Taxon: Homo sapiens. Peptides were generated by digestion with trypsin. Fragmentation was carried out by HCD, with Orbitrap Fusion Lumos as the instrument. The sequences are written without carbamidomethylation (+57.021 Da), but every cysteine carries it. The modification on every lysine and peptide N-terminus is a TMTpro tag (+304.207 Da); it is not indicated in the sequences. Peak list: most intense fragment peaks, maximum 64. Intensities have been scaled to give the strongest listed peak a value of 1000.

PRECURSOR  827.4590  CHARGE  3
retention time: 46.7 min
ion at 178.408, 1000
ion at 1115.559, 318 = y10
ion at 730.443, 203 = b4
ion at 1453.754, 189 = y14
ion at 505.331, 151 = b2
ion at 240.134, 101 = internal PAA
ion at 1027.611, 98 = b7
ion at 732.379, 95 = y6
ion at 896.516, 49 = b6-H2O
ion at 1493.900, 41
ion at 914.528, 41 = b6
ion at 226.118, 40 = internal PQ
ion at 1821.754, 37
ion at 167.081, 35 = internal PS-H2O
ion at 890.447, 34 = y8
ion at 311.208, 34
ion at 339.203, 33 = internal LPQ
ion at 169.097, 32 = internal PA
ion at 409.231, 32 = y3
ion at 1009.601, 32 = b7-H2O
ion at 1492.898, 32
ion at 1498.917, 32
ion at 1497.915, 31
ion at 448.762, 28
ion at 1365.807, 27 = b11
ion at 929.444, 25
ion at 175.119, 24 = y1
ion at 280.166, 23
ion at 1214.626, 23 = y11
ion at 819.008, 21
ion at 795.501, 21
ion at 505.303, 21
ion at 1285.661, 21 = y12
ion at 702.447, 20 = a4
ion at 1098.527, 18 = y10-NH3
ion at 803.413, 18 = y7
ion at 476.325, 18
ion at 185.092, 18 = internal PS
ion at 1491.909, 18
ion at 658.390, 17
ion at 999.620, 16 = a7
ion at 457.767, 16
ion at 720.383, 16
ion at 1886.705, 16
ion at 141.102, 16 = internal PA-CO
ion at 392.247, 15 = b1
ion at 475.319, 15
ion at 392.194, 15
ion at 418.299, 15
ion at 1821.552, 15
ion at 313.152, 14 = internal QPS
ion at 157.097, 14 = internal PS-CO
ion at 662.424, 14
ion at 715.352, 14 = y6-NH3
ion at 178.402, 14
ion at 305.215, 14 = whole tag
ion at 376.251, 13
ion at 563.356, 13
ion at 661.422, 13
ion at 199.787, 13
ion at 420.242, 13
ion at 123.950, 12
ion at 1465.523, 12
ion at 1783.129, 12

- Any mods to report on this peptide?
  No, none.

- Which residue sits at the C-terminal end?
  Residue: arginine (R).

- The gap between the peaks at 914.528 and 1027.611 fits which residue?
  Subtraction gives 113.083, which matches the residue mass of leucine or isoleucine (L/I) (113.084).

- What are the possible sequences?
    SLPQPSIPAAVPQSAPPEPHR, confident, 99%

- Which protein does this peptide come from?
  Serine/threonine-protein kinase WNK1 (WNK1, Q9H4A3), residues 101 to 121.

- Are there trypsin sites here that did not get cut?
  Zero missed sites.

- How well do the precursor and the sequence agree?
  Theoretical m/z = 827.4575, thus error = +1.8 ppm.